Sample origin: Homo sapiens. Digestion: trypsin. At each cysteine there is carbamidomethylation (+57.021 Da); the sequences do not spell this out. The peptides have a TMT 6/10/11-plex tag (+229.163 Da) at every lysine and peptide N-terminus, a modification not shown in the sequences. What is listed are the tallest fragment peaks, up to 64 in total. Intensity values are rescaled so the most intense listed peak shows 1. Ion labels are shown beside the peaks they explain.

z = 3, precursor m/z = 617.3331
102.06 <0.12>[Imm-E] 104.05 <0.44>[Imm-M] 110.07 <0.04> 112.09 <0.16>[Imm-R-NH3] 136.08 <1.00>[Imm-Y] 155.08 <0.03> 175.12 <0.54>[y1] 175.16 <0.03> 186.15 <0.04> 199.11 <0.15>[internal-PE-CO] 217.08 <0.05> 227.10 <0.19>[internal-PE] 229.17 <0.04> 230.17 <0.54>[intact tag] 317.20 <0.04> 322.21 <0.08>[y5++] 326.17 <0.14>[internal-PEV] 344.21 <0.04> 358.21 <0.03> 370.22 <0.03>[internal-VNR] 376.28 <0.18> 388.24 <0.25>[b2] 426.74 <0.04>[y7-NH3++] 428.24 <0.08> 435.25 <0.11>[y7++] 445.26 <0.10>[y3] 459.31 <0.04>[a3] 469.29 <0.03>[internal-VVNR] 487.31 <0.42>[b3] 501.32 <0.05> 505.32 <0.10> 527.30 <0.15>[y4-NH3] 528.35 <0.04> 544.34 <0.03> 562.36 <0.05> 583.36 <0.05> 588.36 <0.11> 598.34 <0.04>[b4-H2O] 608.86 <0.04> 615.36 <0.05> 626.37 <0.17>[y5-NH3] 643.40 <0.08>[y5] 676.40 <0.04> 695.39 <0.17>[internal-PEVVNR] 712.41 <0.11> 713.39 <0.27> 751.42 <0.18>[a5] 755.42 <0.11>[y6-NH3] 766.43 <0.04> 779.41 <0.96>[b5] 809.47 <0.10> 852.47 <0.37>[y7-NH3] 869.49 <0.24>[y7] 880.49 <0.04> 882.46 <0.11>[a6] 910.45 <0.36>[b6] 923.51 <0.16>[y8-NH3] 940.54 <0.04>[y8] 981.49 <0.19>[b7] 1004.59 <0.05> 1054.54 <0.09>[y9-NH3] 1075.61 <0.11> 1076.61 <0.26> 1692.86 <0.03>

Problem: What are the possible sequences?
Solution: GTVEYMAPEVVNRR
Match confidence: 99%